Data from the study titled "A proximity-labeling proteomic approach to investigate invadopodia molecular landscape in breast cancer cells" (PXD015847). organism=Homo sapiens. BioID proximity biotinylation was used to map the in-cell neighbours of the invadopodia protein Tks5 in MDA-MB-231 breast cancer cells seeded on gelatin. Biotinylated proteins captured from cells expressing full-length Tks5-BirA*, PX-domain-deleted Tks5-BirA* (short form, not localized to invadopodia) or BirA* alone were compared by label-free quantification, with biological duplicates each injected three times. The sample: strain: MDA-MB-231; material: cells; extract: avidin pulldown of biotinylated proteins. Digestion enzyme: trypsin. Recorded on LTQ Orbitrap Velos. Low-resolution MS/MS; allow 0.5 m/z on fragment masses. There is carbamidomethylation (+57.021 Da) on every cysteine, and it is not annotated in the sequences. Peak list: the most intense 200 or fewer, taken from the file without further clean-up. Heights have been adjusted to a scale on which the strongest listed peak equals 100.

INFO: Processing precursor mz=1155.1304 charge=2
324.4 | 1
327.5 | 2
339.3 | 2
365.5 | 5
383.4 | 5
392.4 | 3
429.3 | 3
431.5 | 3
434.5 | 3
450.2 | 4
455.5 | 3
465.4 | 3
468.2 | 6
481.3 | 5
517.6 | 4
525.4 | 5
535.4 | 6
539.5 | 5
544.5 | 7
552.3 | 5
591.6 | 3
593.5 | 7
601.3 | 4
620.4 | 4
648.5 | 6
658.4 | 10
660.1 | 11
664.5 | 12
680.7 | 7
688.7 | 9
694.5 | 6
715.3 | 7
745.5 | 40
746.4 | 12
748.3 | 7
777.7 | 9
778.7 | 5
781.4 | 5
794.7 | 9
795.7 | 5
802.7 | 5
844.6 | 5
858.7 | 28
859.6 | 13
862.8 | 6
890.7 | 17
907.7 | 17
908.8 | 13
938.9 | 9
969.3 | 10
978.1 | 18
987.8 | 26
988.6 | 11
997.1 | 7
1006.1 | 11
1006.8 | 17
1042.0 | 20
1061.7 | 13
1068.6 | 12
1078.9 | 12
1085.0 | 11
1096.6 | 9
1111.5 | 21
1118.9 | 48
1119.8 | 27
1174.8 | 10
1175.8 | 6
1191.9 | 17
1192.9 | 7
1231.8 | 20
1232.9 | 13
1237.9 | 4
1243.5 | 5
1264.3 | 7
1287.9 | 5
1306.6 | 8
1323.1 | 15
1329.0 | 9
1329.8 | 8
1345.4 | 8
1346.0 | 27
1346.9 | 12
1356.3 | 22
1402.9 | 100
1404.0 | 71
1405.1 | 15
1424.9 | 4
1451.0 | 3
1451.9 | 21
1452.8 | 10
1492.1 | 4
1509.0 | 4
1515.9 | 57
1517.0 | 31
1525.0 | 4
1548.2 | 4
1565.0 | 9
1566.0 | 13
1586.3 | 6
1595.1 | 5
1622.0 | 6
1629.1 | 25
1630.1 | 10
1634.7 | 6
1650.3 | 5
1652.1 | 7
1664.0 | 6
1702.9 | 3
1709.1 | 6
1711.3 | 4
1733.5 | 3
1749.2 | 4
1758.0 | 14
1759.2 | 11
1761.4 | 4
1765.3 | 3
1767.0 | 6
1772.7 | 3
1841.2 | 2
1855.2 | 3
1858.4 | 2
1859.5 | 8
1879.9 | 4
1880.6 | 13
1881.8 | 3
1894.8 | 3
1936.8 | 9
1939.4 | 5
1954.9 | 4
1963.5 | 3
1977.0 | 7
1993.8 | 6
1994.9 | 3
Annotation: no ion series assigned
Match: unknown